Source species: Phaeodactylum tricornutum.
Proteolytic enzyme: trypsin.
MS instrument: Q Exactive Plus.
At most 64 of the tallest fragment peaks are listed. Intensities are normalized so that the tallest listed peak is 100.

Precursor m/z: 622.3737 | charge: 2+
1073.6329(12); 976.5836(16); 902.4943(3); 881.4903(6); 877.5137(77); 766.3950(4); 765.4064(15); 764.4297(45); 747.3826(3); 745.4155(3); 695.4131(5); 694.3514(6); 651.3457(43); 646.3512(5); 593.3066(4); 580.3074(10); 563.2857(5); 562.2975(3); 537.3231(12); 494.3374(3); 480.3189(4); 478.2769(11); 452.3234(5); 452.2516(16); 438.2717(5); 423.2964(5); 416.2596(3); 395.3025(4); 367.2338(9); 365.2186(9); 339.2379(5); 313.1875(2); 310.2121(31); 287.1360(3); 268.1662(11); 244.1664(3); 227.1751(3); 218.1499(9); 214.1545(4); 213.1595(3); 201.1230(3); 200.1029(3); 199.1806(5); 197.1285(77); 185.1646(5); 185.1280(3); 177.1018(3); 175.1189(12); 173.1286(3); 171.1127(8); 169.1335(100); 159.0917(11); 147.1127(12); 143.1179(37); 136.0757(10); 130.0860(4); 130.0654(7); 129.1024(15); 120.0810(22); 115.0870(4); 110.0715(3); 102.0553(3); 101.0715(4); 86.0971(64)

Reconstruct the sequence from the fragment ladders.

For the precursor at m/z 622.3737 in charge state 2+, the neutral mass is 1242.733 Da.

With water plus a proton (19.018) as the starting point, the y ladder from the C-terminus reads:
y1 147.1127: +128.0949 = K
y2 218.1499: +71.0372 = A
y3 365.2186: +147.0687 = F
y4 452.2516: +87.0330 = S
y5 580.3074: +128.0558 = Q
y6 651.3457: +71.0383 = A
y7 764.4297: +113.0840 = L/I
y8 877.5137: +113.0840 = L/I
y9 976.5836: +99.0699 = V
y10 1073.6329: +97.0493 = P
MH+ - last y ion: 170.11 = a gap consistent with A + V, or G + L/I

b ladder from the N-terminus, baseline proton = 1.007:
b2 171.1127: +170.1054 = a gap consistent with A + V, or G + L/I
b3 268.1662: +97.0535 = P
b4 367.2338: +99.0676 = V
b5 480.3189: +113.0851 = L/I

Partial sequence: {170.1054}PVLLAQSFAK. L = Leu or Ile.

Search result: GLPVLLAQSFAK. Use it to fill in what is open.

- GL: calculated 170.106, observed 170.1054
Its calculated mass is 1242.734 Da, and the precursor gives 1242.733.

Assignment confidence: very strong
Matched peaks:
y1	147.1127
y2	218.1499
y3	365.2186
y4	452.2516
y5	580.3074
y6	651.3457
y7	764.4297
y8	877.5137
y9	976.5836
y10	1073.6329
y10(2+)	537.3231
b2	171.1127
b3	268.1662
b4	367.2338
b5	480.3189
y1-H2O	129.1024
y1-NH3	130.0860
y2-NH3	201.1230
y5-H2O	562.2975
y5-NH3	563.2857
a2	143.1179
a4	339.2379
a5	452.3234
PV-CO internal	169.1335
LA internal	185.1280
VL-CO internal	185.1646
PV internal	197.1285
LL-CO internal	199.1806
AQ internal	200.1029
VL internal	213.1595
LL internal	227.1751
AQS internal	287.1360
LPV internal	310.2121
LAQ internal	313.1875
LPVL internal	423.2964
PVLLA internal	494.3374
Imm-L/I	86.0971
Imm-Q	101.0715
Imm-F	120.0810